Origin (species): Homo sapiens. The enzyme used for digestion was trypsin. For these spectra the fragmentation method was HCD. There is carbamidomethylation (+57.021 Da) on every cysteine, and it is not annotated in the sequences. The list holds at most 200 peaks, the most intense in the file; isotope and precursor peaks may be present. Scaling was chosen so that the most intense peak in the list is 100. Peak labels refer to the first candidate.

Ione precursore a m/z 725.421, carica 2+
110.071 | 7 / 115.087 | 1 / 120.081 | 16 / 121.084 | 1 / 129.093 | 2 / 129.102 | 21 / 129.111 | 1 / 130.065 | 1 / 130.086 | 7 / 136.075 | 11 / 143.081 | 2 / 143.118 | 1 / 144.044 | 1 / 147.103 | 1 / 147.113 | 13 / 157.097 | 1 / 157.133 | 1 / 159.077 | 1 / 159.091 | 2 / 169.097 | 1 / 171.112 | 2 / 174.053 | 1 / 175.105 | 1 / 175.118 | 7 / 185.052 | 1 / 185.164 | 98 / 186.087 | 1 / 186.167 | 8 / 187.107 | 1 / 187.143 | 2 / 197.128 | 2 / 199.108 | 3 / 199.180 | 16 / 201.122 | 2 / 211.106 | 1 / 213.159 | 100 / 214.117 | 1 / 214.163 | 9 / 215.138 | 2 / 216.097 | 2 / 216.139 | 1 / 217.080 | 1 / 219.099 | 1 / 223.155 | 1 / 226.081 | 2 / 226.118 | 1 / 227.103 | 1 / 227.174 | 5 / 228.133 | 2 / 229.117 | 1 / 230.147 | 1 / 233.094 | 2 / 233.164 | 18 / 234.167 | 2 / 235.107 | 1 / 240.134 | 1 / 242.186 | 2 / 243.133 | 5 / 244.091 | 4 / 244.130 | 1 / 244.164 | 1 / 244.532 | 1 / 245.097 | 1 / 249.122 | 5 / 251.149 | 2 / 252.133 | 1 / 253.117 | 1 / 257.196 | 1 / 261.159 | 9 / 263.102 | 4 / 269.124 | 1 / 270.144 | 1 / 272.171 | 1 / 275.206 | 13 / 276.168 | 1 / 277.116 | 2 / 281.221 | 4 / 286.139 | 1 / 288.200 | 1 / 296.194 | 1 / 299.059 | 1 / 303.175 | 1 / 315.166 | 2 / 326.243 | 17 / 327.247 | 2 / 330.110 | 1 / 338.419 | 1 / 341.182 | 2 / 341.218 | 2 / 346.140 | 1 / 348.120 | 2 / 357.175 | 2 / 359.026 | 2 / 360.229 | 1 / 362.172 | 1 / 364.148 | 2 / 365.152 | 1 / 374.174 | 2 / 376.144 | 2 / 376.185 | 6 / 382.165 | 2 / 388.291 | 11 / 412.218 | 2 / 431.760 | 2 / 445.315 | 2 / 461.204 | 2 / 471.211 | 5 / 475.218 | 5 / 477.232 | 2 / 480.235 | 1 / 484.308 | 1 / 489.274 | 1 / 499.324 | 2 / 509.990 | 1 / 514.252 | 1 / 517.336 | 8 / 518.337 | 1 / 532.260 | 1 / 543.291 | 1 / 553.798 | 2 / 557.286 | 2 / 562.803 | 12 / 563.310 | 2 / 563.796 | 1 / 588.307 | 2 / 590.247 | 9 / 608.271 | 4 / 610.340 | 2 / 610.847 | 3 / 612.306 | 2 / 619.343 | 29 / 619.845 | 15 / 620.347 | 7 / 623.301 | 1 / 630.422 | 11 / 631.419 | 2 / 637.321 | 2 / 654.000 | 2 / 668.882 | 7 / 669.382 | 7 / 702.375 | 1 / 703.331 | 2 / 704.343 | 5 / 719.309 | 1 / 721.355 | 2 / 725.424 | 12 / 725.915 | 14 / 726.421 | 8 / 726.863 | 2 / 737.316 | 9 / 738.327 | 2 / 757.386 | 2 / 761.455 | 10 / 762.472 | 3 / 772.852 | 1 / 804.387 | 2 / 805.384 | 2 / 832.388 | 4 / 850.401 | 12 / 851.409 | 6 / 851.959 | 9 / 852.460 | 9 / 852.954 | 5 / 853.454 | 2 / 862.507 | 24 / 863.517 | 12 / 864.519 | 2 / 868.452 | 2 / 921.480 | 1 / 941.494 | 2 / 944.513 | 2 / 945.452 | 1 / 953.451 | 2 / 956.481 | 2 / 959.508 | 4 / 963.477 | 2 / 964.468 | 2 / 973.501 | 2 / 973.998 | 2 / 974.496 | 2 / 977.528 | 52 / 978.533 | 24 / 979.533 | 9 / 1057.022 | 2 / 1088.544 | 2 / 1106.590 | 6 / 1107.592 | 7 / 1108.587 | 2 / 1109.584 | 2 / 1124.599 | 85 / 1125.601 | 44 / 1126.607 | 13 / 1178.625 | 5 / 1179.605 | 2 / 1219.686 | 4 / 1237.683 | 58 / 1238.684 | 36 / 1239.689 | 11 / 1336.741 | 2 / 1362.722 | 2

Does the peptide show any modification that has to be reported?
No reportable modification.

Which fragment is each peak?
147.113  y1 +K
275.206  y2 +K
388.291  y3 +I
517.336  y4 +E
630.422  y5 +L
761.455  y6 +M
862.507  y7 +T
431.760  y7++
977.528  y8 +D
489.274  y8++
1124.599  y9 +F
562.803  y9++
1237.683  y10 +I
619.343  y10++
1336.741  y11 +V
668.882  y11++
213.159  b2 +LV
326.243  b3 +I
129.102  y1-H2O
130.086  y1-NH3
257.196  y2-H2O
499.324  y4-H2O
959.508  y8-H2O
1106.590  y9-H2O
1107.592  y9-NH3
553.798  y9-H2O++
1219.686  y10-H2O
610.340  y10-H2O++
185.164  a2
725.424  parent++
215.138  internal-LE-CO
217.080  internal-DT
233.094  internal-TM
233.164  internal-IF-CO
235.107  internal-FD-CO
242.186  internal-IK
243.133  internal-LE
261.159  internal-IF
263.102  internal-FD
330.110  internal-DTM-H2O
346.140  internal-FDT-H2O
348.120  internal-DTM
360.229  internal-VIF
364.148  internal-FDT
374.174  internal-MLE
376.185  internal-IFD
461.204  internal-DTML
475.218  internal-TMLE
477.232  internal-IFDT
120.081  immonium F
121.084  immonium F isotope
186.167  a2 isotope
214.163  b2 isotope
216.139  internal-LE-CO isotope
234.167  internal-IF-CO isotope
327.247  b3 isotope
518.337  y4 isotope
563.310  y9++ isotope
610.847  y10-H2O++ isotope
619.845  y10++ isotope
620.347  y10++ 2nd isotope
669.382  y11++ isotope
863.517  y7 isotope
864.519  y7 2nd isotope
978.533  y8 isotope
979.533  y8 2nd isotope
1108.587  y9-NH3 isotope
1109.584  y9-NH3 2nd isotope
1125.601  y9 isotope
1126.607  y9 2nd isotope
1238.684  y10 isotope
1239.689  y10 2nd isotope

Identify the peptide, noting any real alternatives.
LVIFDTMLEIKK
Posterior probability: 0.99
Other possibilities: none close

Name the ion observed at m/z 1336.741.
m/z 1336.741 is assigned as y11, that is, the last 11 residues (VIFDTMLEIKK), charge 1+.